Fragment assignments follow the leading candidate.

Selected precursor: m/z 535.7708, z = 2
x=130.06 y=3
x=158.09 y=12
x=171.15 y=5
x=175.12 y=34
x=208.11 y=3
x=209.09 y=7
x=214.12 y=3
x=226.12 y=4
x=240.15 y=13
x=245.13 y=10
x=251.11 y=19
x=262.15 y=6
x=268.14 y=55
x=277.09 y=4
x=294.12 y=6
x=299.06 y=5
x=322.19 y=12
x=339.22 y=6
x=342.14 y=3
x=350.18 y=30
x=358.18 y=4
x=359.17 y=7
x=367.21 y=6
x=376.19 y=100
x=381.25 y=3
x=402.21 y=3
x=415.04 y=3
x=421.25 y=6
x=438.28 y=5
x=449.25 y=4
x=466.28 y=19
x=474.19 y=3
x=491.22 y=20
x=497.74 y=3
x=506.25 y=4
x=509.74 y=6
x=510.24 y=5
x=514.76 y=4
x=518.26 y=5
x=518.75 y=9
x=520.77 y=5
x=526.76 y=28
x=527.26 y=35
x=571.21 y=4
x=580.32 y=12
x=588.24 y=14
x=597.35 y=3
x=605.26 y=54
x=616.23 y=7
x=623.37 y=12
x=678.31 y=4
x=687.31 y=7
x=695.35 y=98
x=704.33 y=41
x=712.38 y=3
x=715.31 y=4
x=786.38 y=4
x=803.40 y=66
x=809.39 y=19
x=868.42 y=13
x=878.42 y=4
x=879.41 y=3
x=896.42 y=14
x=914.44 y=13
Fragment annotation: 376.19 y(3), 695.35 b(6), 803.40 y(7), 268.14 b(2), 605.26 y(5), 704.33 y(6), 527.26 prec-NH3^2, 175.12 y(1), 350.18 b(3)-NH3, 526.76 prec-H2O^2, 491.22 y(4), 809.39 b(7), 466.28 b(4), 251.11 b(2)-NH3, 588.24 y(5)-NH3, 896.42 b(8), 240.15 a(2), 580.32 b(5), 158.09 y(1)-NH3, 245.13 y(2)-NH3, 687.31 y(6)-NH3, 359.17 y(3)-NH3, 339.22 a(3), 262.15 y(2), 367.21 b(3), 438.28 a(4), 358.18 y(3)-H2O, 786.38 y(7)-NH3, 878.42 b(8)-H2O, 449.25 b(4)-NH3, 474.19 y(4)-NH3, 214.12 internal VN, 402.21 y(7)^2
Ranked matches:
* (-17.03)-QRVVNDNSR | firm
Monoisotopic mass: 1069.5265 Da
Precursor error: +0.5 ppm
Explained intensity: 82%
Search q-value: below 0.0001
Source protein: Fibrinogen beta chain (fgb, A0A8C4DSN1)
Taxon: Dicentrarchus labrax
Order not shown by the fragments: Q1-R2

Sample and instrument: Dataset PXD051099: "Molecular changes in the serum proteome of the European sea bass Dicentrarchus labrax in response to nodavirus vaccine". The sample analysed here came from Dicentrarchus labrax. Conditions of this sample: material: blood serum. Digestion was done with trypsin. Acquisition was done on Orbitrap Exploris 480.